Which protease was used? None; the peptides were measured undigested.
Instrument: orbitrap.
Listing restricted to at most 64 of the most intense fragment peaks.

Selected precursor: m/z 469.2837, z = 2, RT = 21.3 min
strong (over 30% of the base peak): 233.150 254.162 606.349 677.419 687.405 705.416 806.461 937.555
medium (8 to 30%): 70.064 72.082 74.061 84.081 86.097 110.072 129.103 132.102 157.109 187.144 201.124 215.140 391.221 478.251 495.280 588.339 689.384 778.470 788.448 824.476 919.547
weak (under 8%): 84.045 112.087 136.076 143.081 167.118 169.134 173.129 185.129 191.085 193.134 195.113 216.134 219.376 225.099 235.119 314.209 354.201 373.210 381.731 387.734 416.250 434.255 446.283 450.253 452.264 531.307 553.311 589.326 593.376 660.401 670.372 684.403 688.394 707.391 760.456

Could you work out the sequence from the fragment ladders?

The precursor ion at m/z 469.2837 carries charge 2+, so its neutral mass is 936.553 Da.

Stepping through the y ions from the C-terminus, beginning from water plus a proton (19.018):
y1 132.102: +113.084 = L/I
y2 233.150: +101.048 = T
y? 684.403: +451.253 = a gap (residues unknown)
From the final y ion to the whole peptide (MH+): 253.16 = tentatively P + R, order unknown

Reading from the N-terminal end, the b series starts at a proton (1.007):
b2 254.162: +253.155 = tentatively P + R, order unknown
b3 391.221: +137.059 = H
b4 478.251: +87.030 = S
b5 606.349: +128.098 = K
b6 705.416: +99.067 = V
b7 806.461: +101.045 = T
Final b -> MH+ less water: 113.09 = L/I

Reading, N- to C-terminus: <253.155>HSKVTL (unresolved stretches are given as masses). Any L could be I.

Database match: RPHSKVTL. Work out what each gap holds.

253.155 = RP (calculated 253.154)
Calculated mass 936.550 Da; observed 936.553 Da.

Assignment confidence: high
What each peak is: 70.064 imm. P, 72.082 imm. V, 74.061 imm. T, 84.081 imm. K-NH3, 86.097 imm. L/I, 110.072 imm. H, 112.087 imm. R-NH3, 132.102 y1, 173.129 internal-VT-CO, 201.124 internal-VT, 215.140 y2-H2O, 216.134 internal-SK, 225.099 internal-HS, 233.150 y2, 235.119 internal-PH, 254.162 b2, 314.209 y3-H2O, 373.210 b3-H2O, 391.221 b3, 416.250 internal-SKVT, 452.264 internal-HSKV, 478.251 b4, 588.339 b5-H2O, 589.326 b5-NH3, 606.349 b5, 677.419 a6, 684.403 y6, 687.405 b6-H2O, 688.394 b6-NH3, 705.416 b6, 778.470 a7, 788.448 b7-H2O, 806.461 b7, 937.555 precursor